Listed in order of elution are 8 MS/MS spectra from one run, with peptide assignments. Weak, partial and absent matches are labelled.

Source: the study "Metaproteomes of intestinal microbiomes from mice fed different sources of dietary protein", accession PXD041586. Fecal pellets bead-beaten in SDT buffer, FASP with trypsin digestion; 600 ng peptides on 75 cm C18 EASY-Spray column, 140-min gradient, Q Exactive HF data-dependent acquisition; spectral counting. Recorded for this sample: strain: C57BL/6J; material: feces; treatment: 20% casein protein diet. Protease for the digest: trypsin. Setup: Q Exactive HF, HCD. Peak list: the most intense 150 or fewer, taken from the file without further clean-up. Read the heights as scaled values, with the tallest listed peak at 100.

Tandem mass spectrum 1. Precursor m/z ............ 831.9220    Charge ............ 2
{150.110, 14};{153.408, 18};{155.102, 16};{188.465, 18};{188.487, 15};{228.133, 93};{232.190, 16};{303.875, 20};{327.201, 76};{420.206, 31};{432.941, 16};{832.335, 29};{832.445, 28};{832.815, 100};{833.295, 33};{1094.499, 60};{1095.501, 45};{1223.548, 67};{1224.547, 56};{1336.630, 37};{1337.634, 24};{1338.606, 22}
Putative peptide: INVLEGNEQFVDSAK
Chance of being right: 0.90
Chemical formula: C72H115N19O26
Theoretical neutral mass: 1661.8261 Da
Share of listed intensity explained: 59%
Backbone bonds with an ion: 5 of 14
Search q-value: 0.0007
Precursor neutral mass: 1661.829 Da
Termini: one end was not made by the enzyme
Assignments:
mz,ion
228.13,b2
327.20,b3
1223.55,y11
1094.50,y10
1224.55,y11 13C
1095.50,y10 13C
1336.63,y12
420.21,y4
1337.63,y12 13C

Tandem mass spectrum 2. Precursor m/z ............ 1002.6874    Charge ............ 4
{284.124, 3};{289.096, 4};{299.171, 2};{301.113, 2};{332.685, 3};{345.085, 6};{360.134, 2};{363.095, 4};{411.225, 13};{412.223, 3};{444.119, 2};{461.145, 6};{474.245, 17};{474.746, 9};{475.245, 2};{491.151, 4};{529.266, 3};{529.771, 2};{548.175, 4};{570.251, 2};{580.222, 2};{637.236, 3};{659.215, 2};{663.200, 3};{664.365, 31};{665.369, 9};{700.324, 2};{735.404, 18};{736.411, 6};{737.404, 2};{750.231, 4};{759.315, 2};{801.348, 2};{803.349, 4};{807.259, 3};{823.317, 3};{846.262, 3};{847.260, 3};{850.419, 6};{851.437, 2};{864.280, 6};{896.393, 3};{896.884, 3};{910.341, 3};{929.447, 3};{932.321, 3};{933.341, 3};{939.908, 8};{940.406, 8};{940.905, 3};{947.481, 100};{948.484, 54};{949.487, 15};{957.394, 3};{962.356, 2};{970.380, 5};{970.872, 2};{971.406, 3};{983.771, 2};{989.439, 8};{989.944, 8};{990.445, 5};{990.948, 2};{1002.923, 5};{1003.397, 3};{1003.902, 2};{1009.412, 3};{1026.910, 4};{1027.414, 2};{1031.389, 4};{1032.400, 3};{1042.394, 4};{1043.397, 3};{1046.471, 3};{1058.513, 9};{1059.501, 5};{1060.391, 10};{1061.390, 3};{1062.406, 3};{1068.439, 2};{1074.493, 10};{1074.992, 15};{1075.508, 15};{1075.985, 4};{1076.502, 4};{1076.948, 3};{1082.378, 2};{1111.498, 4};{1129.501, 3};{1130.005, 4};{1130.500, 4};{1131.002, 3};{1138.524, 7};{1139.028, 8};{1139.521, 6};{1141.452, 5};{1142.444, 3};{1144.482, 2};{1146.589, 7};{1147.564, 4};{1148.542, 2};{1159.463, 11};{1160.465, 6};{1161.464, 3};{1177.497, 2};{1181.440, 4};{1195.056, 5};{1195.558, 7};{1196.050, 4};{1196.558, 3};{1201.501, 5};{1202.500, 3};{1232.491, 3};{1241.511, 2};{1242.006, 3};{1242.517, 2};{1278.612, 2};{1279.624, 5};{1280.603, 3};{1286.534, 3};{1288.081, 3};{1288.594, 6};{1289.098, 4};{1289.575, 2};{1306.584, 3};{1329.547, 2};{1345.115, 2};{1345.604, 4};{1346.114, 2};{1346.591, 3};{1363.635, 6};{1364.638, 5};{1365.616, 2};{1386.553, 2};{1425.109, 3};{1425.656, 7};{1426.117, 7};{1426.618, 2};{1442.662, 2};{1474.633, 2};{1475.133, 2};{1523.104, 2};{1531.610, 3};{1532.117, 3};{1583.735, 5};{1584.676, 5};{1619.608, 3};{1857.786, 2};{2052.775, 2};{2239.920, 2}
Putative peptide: none found
Precursor neutral mass: 4006.720 Da

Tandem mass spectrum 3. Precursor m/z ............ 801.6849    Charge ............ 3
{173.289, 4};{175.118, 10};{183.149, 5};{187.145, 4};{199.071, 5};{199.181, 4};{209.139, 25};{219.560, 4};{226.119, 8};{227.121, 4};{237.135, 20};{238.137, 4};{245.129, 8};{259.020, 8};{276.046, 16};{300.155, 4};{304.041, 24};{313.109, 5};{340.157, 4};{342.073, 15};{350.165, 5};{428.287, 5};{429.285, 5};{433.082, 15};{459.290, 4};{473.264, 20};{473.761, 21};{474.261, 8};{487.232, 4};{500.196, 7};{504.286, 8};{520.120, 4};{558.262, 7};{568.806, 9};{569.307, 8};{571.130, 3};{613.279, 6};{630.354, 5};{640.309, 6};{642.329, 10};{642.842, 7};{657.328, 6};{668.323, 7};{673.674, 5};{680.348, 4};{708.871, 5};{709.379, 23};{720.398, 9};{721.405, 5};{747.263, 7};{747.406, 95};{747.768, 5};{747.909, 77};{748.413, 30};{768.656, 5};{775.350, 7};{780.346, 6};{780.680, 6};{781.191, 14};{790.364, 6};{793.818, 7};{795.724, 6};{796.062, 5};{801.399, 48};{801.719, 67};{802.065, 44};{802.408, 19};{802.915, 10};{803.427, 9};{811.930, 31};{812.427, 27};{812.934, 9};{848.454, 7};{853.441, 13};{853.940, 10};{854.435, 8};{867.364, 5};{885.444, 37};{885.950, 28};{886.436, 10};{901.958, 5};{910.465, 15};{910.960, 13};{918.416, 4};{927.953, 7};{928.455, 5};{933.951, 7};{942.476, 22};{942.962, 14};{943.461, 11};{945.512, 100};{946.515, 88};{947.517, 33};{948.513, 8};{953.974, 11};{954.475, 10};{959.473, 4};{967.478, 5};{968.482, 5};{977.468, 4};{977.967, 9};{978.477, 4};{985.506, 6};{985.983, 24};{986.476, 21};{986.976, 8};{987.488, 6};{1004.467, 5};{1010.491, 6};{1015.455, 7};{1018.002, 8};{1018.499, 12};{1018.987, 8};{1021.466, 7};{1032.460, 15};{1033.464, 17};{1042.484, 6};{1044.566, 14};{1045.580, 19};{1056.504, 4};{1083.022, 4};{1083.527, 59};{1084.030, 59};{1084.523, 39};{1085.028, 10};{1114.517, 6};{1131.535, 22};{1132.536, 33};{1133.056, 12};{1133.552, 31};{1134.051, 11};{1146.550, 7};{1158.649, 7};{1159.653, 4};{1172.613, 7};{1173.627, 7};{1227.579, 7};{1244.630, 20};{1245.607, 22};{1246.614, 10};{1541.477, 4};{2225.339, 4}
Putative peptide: C[Pyro-carbamidomethyl]C[Carbamidomethyl]ESNM[Oxidation]EPLFEGYIETLRR
Chance of being right: 0.90
Theoretical neutral mass: 2402.0341 Da
Share of listed intensity explained: 29%
Backbone bonds with an ion: 9 of 18
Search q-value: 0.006
Precursor neutral mass: 2402.033 Da
Assignments:
mz,ion
747.41,y12²⁺
747.91,y12²⁺ 13C
885.44,y14²⁺
811.93,y13²⁺
748.41,y12²⁺ 13C2
885.95,y14²⁺ 13C
812.43,y13²⁺ 13C
304.04,b2
985.98,y16²⁺
942.48,y15²⁺
276.05,a2
910.47,y15-CH4SO²⁺
433.08,b3
781.19,b6
853.44,y14-CH4SO²⁺
910.96,y15-CH4SO²⁺ 13C
175.12,y1
853.94,y14-CH4SO²⁺ 13C
812.93,y13²⁺ 13C2
977.97,y16-NH3²⁺ 13C
568.81,y9²⁺
504.29,y8²⁺
854.44,y14-CH4SO²⁺ 13C2
569.31,y9²⁺ 13C
933.95,y15-NH3²⁺
780.35,parent-CH4SO³⁺
780.68,parent-CH4SO³⁺ 13C
977.47,y16-NH3²⁺
520.12,b4

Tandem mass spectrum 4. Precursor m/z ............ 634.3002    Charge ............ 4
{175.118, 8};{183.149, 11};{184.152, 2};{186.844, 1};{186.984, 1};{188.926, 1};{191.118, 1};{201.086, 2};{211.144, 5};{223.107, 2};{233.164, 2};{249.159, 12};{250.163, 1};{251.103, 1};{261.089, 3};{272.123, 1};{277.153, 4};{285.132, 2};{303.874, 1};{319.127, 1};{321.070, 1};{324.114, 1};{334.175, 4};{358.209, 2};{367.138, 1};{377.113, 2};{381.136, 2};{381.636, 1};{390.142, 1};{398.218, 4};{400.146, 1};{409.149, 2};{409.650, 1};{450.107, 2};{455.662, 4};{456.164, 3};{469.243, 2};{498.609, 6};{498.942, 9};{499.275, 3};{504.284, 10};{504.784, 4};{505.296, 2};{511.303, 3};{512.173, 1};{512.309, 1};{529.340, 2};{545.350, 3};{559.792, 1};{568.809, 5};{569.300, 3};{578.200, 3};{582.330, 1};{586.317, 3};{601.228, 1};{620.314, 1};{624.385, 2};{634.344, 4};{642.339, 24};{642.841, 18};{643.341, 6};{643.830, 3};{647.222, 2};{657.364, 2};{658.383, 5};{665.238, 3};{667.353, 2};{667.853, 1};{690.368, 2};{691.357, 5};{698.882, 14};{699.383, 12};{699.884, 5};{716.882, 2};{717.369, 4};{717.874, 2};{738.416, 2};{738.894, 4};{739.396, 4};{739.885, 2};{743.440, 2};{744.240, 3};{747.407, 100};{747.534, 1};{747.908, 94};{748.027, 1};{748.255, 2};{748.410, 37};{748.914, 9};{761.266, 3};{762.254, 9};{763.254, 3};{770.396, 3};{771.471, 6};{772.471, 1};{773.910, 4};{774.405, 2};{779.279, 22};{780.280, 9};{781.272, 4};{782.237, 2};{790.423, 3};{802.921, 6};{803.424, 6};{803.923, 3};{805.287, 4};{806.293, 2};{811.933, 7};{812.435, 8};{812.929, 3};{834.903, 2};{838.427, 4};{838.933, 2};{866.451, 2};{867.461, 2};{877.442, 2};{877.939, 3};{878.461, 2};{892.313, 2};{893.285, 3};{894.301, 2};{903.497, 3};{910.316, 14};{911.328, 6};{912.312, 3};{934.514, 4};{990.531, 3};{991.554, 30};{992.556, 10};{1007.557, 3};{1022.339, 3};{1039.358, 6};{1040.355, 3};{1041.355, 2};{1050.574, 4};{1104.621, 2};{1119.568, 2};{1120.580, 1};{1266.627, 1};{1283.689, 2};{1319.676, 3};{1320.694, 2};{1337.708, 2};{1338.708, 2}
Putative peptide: KC[Carbamidomethyl]C[Carbamidomethyl]ESNMEPLFEGYIETLRR at M+2
Chance of being right: 0.99
Chemical formula: C107H170N30O35S3
Theoretical neutral mass: 2531.1607 Da
Share of listed intensity explained: 74%
Backbone bonds with an ion: 11 of 19
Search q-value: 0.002
Precursor neutral mass: 2533.172 Da (M+2 peak)
Assignments:
mz,ion
747.41,y12²⁺
747.91,y12²⁺ 13C
748.41,y12²⁺ 13C2
642.34,y10²⁺
779.28,b6
642.84,y10²⁺ 13C
698.88,y11²⁺
910.32,b7
699.38,y11²⁺ 13C
249.16,int. YI-CO
183.15,int. PL-CO
504.28,y8²⁺
780.28,b6 13C
498.94,y12³⁺ 13C
762.25,b6-NH3
748.91,y12²⁺ 13C3
175.12,y1
812.44,y13²⁺ 13C
811.93,y13²⁺
1039.36,b8
803.42,y13-H2O²⁺ 13C
911.33,b7 13C
802.92,y13-H2O²⁺
643.34,y10²⁺ 13C2
498.61,y12³⁺
211.14,int. PL
568.81,y9²⁺
699.88,y11²⁺ 13C2
504.78,y8²⁺ 13C
738.89,y12-NH3²⁺
739.40,y12-NH3²⁺ 13C
277.15,int. YI
455.66,b7²⁺
334.18,int. GYI
1040.36,b8 13C
893.29,b7-NH3
261.09,int. ME
763.25,b6-NH3 13C
578.20,b4
877.94,y14²⁺ 13C
1007.56,y8
456.16,b7²⁺ 13C
499.28,y12³⁺ 13C2
665.24,b5
803.92,y13-H2O²⁺ 13C2
761.27,b6-H2O
990.53,y8-NH3
545.35,y4
812.93,y13²⁺ 13C2
1022.34,b8-NH3
690.37,y11-NH3²⁺
647.22,b5-H2O
358.21,int. PLF
877.44,y14²⁺
1041.36,b8 13C2
184.15,int. PL-CO 13C
657.36,y5-NH3
377.11,int. C[Carbamidomethyl]ES
450.11,int. C[Carbamidomethyl]C[Carbamidomethyl]E
1119.57,y9-NH3
381.14,b6-H2O²⁺
892.31,b7-H2O
1120.58,y9-NH3 13C
390.14,b6²⁺
1266.63,y10-NH3
559.79,y9-H2O²⁺
250.16,int. YI-CO 13C
324.11,b5-H2O²⁺
321.07,int. C[Carbamidomethyl]C[Carbamidomethyl]
381.64,b6-H2O²⁺ 13C

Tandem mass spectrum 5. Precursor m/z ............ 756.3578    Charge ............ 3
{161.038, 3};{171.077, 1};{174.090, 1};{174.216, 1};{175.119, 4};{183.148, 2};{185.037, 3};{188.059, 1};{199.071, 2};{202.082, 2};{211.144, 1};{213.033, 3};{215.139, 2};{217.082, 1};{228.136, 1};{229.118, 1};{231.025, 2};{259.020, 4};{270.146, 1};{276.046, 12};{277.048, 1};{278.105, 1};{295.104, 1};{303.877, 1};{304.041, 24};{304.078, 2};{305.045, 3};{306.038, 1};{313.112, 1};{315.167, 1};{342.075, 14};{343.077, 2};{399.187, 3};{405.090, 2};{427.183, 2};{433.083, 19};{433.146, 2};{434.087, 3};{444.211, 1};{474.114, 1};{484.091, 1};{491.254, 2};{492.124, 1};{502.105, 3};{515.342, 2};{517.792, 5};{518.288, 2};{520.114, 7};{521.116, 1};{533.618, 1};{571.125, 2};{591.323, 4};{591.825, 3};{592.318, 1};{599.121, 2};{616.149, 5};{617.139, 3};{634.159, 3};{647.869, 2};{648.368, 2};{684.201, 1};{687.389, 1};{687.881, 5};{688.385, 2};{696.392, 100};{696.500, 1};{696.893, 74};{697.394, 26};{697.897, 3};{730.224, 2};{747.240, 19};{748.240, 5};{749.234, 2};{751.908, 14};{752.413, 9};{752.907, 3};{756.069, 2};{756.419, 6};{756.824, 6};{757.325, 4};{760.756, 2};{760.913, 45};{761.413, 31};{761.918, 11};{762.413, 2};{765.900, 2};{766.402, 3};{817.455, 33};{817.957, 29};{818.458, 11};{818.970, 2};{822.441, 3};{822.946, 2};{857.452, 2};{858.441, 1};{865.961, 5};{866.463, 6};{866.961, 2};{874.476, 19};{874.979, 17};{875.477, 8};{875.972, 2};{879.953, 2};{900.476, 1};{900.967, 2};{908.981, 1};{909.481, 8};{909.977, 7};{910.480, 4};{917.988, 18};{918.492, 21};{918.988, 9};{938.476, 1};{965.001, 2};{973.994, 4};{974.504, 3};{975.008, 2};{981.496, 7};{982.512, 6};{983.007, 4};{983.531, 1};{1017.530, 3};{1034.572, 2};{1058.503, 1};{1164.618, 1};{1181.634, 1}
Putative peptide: unknown
Precursor neutral mass: 2266.052 Da

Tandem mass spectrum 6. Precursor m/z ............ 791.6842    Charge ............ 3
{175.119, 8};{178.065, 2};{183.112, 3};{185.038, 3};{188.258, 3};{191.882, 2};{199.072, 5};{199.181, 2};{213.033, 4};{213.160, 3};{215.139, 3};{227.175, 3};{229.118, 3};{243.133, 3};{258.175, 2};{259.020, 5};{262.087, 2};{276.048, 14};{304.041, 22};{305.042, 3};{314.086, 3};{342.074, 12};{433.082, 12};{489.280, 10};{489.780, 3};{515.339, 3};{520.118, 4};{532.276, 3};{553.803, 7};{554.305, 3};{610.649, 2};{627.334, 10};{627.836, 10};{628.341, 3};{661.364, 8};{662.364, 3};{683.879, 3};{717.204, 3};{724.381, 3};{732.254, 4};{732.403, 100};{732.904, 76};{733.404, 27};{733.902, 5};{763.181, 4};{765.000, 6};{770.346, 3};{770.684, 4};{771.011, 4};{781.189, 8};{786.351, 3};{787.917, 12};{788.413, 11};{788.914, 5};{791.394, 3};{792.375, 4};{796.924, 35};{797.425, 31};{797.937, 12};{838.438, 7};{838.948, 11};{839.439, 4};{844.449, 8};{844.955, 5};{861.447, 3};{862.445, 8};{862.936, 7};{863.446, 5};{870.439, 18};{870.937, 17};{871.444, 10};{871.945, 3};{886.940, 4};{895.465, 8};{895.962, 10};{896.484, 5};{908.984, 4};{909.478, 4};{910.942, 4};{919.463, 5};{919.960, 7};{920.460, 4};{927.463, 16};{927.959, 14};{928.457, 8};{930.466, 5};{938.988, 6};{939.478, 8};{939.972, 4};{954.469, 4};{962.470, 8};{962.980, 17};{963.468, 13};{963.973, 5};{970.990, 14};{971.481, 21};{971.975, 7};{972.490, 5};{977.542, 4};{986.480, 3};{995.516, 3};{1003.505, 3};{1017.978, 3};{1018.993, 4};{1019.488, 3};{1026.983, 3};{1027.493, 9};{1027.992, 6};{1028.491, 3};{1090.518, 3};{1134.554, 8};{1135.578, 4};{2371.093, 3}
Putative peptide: C[Pyro-carbamidomethyl]C[Carbamidomethyl]ESNM[Oxidation]EPLFEGYIEALRR
Chance of being right: 0.90
Theoretical neutral mass: 2372.0235 Da
Share of listed intensity explained: 63%
Backbone bonds with an ion: 12 of 18
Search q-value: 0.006
Precursor neutral mass: 2372.031 Da
Assignments:
mz,ion
732.40,y12²⁺
732.90,y12²⁺ 13C
796.92,y13²⁺
797.43,y13²⁺ 13C
733.40,y12²⁺ 13C2
304.04,b2
870.44,y14²⁺
870.94,y14²⁺ 13C
927.46,y15²⁺
970.99,y16²⁺
276.05,a2
927.96,y15²⁺ 13C
787.92,y13-H2O²⁺
433.08,b3
788.41,y13-H2O²⁺ 13C
895.96,y15-CH4SO²⁺ 13C
489.28,y8²⁺
627.33,y10²⁺
871.44,y14²⁺ 13C2
627.84,y10²⁺ 13C
962.47,y16-NH3²⁺
895.47,y15-CH4SO²⁺
175.12,y1
781.19,b6
928.46,y15²⁺ 13C2
553.80,y9²⁺
838.44,y14-CH4SO²⁺
733.90,y12²⁺ 13C3
788.91,y13-H2O²⁺ 13C2
763.18,b6-H2O
520.12,b4
977.54,y8
770.68,parent-CH4SO³⁺ 13C
861.45,y14-H2O²⁺
871.95,y14²⁺ 13C3
628.34,y10²⁺ 13C2
515.34,y4
683.88,y11²⁺
554.31,y9²⁺ 13C
489.78,y8²⁺ 13C
1026.98,y17-NH3²⁺
305.04,b2 13C
770.35,parent-CH4SO³⁺
215.14,int. IE-CO
243.13,int. IE
262.09,int. NM[Oxidation]
258.18,y4²⁺

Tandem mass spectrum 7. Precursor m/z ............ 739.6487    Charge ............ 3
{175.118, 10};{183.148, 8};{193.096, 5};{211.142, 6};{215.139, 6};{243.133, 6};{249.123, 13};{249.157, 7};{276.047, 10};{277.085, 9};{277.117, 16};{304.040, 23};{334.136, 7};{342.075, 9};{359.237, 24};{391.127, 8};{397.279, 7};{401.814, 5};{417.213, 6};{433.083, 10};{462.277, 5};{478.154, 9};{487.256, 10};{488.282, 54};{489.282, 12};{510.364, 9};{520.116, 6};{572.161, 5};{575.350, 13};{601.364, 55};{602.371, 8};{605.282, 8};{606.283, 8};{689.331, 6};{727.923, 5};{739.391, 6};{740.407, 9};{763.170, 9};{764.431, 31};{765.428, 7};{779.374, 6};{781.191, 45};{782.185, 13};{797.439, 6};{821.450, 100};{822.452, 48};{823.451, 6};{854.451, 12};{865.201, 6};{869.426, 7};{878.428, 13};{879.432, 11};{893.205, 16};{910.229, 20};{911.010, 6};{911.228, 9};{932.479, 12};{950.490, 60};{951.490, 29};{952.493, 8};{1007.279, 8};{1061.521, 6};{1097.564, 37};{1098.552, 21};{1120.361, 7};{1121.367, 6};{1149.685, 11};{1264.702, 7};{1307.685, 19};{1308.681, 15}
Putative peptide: C[Pyro-carbamidomethyl]C[Carbamidomethyl]ESNM[Oxidation]EPLFEGYIEALR
Chance of being right: 0.90
Theoretical neutral mass: 2215.9224 Da
Share of listed intensity explained: 77%
Backbone bonds with an ion: 14 of 17
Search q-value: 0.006
Precursor neutral mass: 2215.924 Da
Assignments:
mz,ion
821.45,y7
950.49,y8
601.36,y5
488.28,y4
822.45,y7 13C
781.19,b6
1097.56,y9
764.43,y6
951.49,y8 13C
359.24,y3
304.04,b2
910.23,b7
1307.69,y11
277.12,int. FE
893.21,b7-NH3
1308.68,y11 13C
249.12,int. FE-CO
932.48,y8-H2O
489.28,y4 13C
276.05,a2
487.26,int. EPLF
433.08,b3
175.12,y1
277.09,int. M[Oxidation]E
478.15,int. ESNM[Oxidation]
911.23,b7 13C
763.17,b6-H2O
952.49,y8 13C2
183.15,int. PL-CO
391.13,int. NM[Oxidation]E
1007.28,b8
602.37,y5 13C
1120.36,b9
765.43,y6 13C
334.14,int. FEG
1121.37,b9 13C
243.13,int. IE
215.14,int. IE-CO
823.45,y7 13C2
520.12,b4
211.14,int. PL

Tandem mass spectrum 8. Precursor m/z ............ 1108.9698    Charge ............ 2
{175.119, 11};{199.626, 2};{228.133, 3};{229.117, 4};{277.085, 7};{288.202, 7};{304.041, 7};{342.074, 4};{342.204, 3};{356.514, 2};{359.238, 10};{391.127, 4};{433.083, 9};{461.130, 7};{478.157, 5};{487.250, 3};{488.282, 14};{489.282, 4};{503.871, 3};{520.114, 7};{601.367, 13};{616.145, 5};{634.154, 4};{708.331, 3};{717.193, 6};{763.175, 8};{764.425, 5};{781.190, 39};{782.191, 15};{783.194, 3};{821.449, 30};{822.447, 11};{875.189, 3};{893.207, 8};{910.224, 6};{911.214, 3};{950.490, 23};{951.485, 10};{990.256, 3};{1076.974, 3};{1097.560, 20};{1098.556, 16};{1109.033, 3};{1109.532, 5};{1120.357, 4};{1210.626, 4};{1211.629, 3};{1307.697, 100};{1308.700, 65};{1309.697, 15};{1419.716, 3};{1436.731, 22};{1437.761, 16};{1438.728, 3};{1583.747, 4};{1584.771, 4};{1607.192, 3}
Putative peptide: C[Pyro-carbamidomethyl]C[Carbamidomethyl]ESNM[Oxidation]EPLFEGYIEALR
Chance of being right: 0.90
Theoretical neutral mass: 2215.9224 Da
Share of listed intensity explained: 86%
Backbone bonds with an ion: 16 of 17
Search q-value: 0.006
Precursor neutral mass: 2215.925 Da
Assignments:
mz,ion
1307.70,y11
1308.70,y11 13C
781.19,b6
821.45,y7
950.49,y8
1436.73,y12
1097.56,y9
1098.56,y9 13C
1309.70,y11 13C2
782.19,b6 13C
488.28,y4
601.37,y5
822.45,y7 13C
175.12,y1
359.24,y3
433.08,b3
893.21,b7-NH3
763.18,b6-H2O
304.04,b2
520.11,b4
277.09,int. M[Oxidation]E
288.20,y2
910.22,b7
717.19,b6-CH4SO
616.15,b5-H2O
764.43,y6
478.16,int. ESNM[Oxidation]
1583.75,y13
391.13,int. NM[Oxidation]E
634.15,b5
1210.63,y10
489.28,y4 13C
1120.36,b9
783.19,b6 13C2
1211.63,y10 13C
1419.72,y12-NH3
487.25,int. EPLF
990.26,b8-NH3